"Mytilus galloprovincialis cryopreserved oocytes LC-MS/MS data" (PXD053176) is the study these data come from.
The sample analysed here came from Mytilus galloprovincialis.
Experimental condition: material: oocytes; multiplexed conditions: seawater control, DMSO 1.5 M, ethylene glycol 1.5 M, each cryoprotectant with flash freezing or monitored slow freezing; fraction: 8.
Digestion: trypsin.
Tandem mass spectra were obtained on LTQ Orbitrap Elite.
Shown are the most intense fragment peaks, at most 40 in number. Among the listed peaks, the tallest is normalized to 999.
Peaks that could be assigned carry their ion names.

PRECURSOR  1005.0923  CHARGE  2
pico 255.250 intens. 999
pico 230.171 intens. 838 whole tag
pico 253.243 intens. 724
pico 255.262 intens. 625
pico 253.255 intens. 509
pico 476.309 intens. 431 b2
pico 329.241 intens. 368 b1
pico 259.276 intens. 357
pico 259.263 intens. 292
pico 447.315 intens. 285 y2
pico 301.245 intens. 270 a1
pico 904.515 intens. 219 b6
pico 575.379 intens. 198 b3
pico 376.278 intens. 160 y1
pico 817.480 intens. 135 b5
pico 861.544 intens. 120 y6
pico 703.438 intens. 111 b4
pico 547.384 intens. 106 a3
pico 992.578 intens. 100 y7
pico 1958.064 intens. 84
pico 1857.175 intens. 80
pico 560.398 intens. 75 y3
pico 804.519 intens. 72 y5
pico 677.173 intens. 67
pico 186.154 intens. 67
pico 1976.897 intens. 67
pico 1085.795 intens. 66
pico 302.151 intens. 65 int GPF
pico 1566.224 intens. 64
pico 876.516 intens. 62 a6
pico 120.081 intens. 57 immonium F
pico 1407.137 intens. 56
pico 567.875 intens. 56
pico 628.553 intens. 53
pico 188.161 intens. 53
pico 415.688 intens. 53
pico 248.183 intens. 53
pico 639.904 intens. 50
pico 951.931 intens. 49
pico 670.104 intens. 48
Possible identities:
  (tmt)-VFVQNSIMGPFIAK(tmt), 50%
  (tmt)-VFVQNSIMGPFLAK(tmt), 50%
Neutral mass: 2008.170 Da